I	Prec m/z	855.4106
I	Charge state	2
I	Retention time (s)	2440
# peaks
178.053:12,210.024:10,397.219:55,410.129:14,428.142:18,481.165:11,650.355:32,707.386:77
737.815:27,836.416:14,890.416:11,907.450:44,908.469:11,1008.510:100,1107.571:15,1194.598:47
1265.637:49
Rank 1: SGNGEASVTAEGPGVHQL
Confidence: 0.99
Other contenders: none found
Chemical formula: C70H112N22O28
Monoisotopic mass: 1708.8016 Da
Cleavages seen: 9 of 17
Taxon: Amycolatopsis mediterranei
Stretches of unproven order: S1-E5, P13-V15, H16-L18
Fragment annotation: 397.22 = y3, 428.14 = b5-NH3, 650.36 = y6, 707.39 = y7, 836.42 = y8, 890.42 = y9-NH3, 907.45 = y9, 1008.51 = y10, 1107.57 = y11, 1194.60 = y12, 1265.64 = y13

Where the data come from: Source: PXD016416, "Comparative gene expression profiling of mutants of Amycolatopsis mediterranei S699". Sample: Amycolatopsis mediterranei S699. Sample details: material: cells. enzyme=trypsin. Spectrometer: Q Exactive.